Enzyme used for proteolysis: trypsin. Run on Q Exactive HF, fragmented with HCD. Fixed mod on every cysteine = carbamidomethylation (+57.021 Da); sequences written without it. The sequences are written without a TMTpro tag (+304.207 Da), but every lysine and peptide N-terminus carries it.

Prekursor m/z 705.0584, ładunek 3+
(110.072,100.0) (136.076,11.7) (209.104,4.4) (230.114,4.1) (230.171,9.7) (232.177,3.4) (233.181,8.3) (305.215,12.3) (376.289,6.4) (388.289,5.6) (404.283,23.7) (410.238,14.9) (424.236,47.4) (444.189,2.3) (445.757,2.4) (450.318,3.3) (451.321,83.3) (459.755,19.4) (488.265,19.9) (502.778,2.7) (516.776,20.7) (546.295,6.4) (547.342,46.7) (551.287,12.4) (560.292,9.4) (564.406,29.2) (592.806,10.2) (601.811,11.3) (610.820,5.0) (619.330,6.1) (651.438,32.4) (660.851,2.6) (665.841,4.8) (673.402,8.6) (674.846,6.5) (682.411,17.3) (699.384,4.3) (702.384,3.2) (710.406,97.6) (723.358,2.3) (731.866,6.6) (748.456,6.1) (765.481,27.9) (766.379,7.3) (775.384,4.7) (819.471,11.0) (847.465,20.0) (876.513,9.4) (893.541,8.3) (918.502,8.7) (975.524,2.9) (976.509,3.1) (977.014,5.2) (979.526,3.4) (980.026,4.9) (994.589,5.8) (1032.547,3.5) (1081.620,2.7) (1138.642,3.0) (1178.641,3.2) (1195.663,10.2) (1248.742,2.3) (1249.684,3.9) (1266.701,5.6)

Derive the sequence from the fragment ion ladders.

A neutral mass of 2112.153 Da follows from the precursor at m/z 705.0584 with charge 3+.

The y series is read from the C-terminus and starts from water plus a proton (19.018):
y1 451.321: +432.303 = K(+304.21)
y2 564.406: +113.085 = L/I
y3 651.438: +87.032 = S
y4 765.481: +114.043 = N
y5 893.541: +128.060 = Q
y6 994.589: +101.048 = T
y7 1081.620: +87.031 = S
y8 1138.642: +57.022 = G
y9 1195.663: +57.021 = G
y10 1266.701: +71.038 = A
Between the last y ion and the whole peptide (MH+): 846.46 = a gap, not read here

Reading from the N-terminal end, the b series starts at a proton (1.007):
b1 404.283: +403.276 = V with the terminal +304.21
b2 547.342: +143.059 = E(+14.02)
b3 710.406: +163.064 = Y
b4 847.465: +137.059 = H
b5 918.502: +71.037 = A
b6 975.524: +57.022 = G
b7 1032.547: +57.023 = G

The peptide VE[+14.0157]YHAGGSTQNSIK is the match, with a theoretical mass of 2112.146 Da. The mass differences alone cannot distinguish L from I.

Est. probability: 0.90
Fragment matches: 110.072 -> imm. H, 136.076 -> imm. Y, 209.104 -> int HA, 230.114 -> int TQ, 305.215 -> intact tag, 376.289 -> a1, 404.283 -> b1, 424.236 -> b4(2+), 444.189 -> int E[+14.0157]YH, 451.321 -> y1, 459.755 -> b5(2+), 488.265 -> b6(2+), 516.776 -> b7(2+), 547.342 -> b2, 551.287 -> b8-18(2+), 560.292 -> b8(2+), 564.406 -> y2, 601.811 -> b9-18(2+), 610.820 -> b9(2+), 651.438 -> y3, 665.841 -> b10-18(2+), 674.846 -> b10(2+), 682.411 -> a3, 699.384 -> precursor-17(3+), 702.384 -> y11(2+), 710.406 -> b3, 723.358 -> b11-17(2+), 731.866 -> b11(2+), 748.456 -> y4-17, 765.481 -> y4, 766.379 -> b12-18(2+), 775.384 -> b12(2+), 819.471 -> a4, 847.465 -> b4, 876.513 -> y5-17, 893.541 -> y5, 918.502 -> b5, 975.524 -> b6, 994.589 -> y6, 1032.547 -> b7, 1081.620 -> y7, 1138.642 -> y8, 1178.641 -> y9-17, 1195.663 -> y9, 1249.684 -> y10-17, 1266.701 -> y10